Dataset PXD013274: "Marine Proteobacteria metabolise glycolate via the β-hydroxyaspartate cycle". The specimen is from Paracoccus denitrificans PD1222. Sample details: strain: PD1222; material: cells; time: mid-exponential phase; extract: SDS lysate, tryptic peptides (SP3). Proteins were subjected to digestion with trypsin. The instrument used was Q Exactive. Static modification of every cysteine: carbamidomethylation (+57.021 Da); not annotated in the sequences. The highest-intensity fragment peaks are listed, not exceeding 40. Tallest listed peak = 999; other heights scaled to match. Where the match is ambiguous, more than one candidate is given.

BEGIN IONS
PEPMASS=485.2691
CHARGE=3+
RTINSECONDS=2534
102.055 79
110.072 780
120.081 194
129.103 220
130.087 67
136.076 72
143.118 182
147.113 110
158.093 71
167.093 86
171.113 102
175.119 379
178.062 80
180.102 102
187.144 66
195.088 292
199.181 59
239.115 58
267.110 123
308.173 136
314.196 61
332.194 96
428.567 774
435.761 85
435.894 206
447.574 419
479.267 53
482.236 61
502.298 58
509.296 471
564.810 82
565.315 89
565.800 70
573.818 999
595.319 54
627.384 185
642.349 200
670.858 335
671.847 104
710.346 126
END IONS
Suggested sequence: LGHEFSRPELLR
Chance of being right: 99%
Chemical formula: C65H104N20O18; Precursor error: +1.2 ppm; Bonds covered: 7 of 11; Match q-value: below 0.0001; Source protein: Ribonuclease 3 (rnc, A1AZ39); Position in protein: 26-37; Protein's organism: Paracoccus denitrificans; Measured neutral mass: 1452.785 Da
Labelled peaks:
m/z 175.119: y1+
m/z 627.384: y5+
m/z 314.196: y5++
m/z 435.761: y7++
m/z 509.296: y8++
m/z 573.818: y9++
m/z 642.349: y10++
m/z 428.567: y10+++
m/z 670.858: y11++
m/z 447.574: y11+++
m/z 171.113: b2+
m/z 308.173: b3+
m/z 158.093: y1-NH3+
m/z 564.810: y9-H2O++
m/z 143.118: a2+
m/z 479.267: precursor-H2O+++
m/z 167.093: internal-GH-CO
m/z 195.088: internal-GH
m/z 239.115: internal-HE-CO
m/z 267.110: internal-HE
m/z 102.055: imm. E
m/z 110.072: imm. H
m/z 120.081: imm. F
m/z 565.315: y9-H2O++ 13C